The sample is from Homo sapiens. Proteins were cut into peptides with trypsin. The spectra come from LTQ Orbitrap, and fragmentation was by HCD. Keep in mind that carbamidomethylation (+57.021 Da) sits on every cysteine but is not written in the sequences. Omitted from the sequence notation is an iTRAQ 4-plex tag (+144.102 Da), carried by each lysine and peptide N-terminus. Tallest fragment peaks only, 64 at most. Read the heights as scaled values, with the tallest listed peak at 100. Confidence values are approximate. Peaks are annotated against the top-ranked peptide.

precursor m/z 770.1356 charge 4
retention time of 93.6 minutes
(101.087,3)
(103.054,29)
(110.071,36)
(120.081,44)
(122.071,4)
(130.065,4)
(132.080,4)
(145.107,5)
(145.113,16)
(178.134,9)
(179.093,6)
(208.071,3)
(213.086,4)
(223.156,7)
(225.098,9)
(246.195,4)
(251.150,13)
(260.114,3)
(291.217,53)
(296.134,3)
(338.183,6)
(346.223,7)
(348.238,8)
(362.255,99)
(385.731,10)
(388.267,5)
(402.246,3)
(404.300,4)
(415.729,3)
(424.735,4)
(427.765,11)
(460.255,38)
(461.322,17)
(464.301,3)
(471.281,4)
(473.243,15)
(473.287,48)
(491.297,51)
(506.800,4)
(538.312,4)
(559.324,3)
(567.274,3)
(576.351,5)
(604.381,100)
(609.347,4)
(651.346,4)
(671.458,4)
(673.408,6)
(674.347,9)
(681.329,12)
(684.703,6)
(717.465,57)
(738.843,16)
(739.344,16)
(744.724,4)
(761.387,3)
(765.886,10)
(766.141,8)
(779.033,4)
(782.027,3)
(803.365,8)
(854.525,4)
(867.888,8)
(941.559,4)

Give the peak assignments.
110.071 (imm H), 120.081 (imm F), 223.156 (int(HL-CO)), 225.098 (int(SH)), 251.150 (int(HL)), 291.217 (y1), 296.134 (int(ASH)), 338.183 (int(SHL)), 362.255 (y2), 415.729 (b6^2+), 427.765 (y6^2+), 460.255 (b3), 471.281 (y7^2+), 473.243 (b7^2+), 473.287 (y3-H2O), 491.297 (y3), 506.800 (y8^2+), 559.324 (b4), 567.274 (b9^2+), 604.381 (y4), 674.347 (b5), 681.329 (b11^2+), 717.465 (y5), 738.843 (b12^2+), 739.344 (b12^2+ iso1), 765.886 (p-NH3^4+), 766.141 (p-NH3^4+ iso1), 803.365 (b13^2+), 854.525 (y6), 867.888 (b14^2+), 941.559 (y7)

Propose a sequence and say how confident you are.
LSDVDRDGMLDDEEFALASHLIEAK - confident

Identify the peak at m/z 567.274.
m/z 567.274 represents b9^2+, namely the first 9 residues (LSDVDRDGM), charge 2+.

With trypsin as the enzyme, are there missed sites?
Missed after R6; count 1.

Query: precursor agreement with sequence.
-4.3 ppm, based on a calculated m/z of 770.1389.

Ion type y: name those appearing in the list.
y1, y2, y3, y4, y5, y6, y7 and y8.